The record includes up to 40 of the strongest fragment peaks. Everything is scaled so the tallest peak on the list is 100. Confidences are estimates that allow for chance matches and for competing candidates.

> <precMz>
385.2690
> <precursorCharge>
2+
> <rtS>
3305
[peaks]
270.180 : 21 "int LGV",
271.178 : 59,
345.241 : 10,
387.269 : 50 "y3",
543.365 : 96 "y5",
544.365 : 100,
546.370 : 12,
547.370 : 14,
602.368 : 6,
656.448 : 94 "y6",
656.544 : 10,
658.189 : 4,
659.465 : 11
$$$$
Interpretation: ILGVLVR (prob. 98%)
Modified residues: none | Chemical formula: C36H68N10O8 | Calculated monoisotopic mass: 768.5222 Da | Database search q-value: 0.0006 | Precursor neutral mass: 768.523 Da | Residues whose order the peaks leave open: G3-V4, L5-R7

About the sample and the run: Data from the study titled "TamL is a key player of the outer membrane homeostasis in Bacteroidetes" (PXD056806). Source organism: Flavobacterium johnsoniae. Sample conditions: medium: CYE medium. Proteolytic enzyme: trypsin. Run on timsTOF Pro.